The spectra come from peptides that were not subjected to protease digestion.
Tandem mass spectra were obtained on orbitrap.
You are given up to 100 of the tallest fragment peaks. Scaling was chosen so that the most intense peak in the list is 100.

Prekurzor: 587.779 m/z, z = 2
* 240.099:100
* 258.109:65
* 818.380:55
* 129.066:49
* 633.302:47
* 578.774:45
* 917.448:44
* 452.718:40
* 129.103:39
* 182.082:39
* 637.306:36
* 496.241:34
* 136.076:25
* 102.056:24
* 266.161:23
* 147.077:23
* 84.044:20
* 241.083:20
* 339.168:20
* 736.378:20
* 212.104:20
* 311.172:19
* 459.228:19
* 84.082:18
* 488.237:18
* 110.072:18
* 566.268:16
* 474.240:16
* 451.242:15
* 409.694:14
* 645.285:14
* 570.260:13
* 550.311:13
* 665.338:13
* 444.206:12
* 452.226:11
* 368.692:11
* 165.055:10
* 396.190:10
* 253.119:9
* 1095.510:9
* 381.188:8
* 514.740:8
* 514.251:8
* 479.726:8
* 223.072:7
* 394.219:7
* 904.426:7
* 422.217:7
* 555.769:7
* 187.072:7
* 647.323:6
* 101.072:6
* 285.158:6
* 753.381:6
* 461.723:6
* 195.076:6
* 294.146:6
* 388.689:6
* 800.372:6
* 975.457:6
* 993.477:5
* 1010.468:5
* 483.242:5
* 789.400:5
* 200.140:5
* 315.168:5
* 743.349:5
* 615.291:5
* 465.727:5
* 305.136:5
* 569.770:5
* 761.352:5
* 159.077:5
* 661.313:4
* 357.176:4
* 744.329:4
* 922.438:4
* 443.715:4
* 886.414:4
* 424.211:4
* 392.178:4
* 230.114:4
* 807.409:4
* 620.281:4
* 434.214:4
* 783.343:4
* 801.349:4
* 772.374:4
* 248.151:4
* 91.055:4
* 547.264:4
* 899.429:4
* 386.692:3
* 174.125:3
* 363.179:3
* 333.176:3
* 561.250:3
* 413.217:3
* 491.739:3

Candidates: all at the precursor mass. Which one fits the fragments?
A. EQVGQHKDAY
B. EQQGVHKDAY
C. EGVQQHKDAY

The answer is A, EQVGQHKDAY. Counting the matched b and y ions gives 16 for A, 12 for B and 11 for C.

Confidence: 0.99
Peak assignments: {"E-H2O immonium": 84.044, "K-NH3 immonium": 84.082, "Q immonium": 101.072, "a1": 102.056, "H immonium": 110.072, "Y immonium": 136.076, "internal DA-CO": 159.077, "y1": 182.082, "internal DA": 187.072, "a2": 230.114, "b2-H2O": 240.099, "b2-NH3": 241.083, "y2": 253.119, "b2": 258.109, "internal HK": 266.161, "internal QVG": 285.158, "internal KDA": 315.168, "b3-H2O": 339.168, "b3": 357.176, "y6++": 381.188, "internal QHK": 394.219, "b4-H2O": 396.190, "y7++": 409.694, "internal QVGQ": 413.217, "internal VGQH": 422.217, "internal GQHK": 451.242, "internal HKDA": 452.226, "b8-H2O++": 452.718, "y8++": 459.228, "b8++": 461.723, "b9-H2O++": 488.237, "y4": 496.241, "y9-H2O++": 514.251, "y9-NH3++": 514.740, "parent-H2O++": 578.774, "y5-H2O": 615.291, "y5": 633.302, "y6-H2O": 743.349, "y6-NH3": 744.329, "y6": 761.352, "b7-H2O": 789.400, "y7-H2O": 800.372, "y7-NH3": 801.349, "b7": 807.409, "y7": 818.380, "b8-H2O": 904.426, "y8": 917.448, "b8": 922.438, "b9-H2O": 975.457, "b9": 993.477}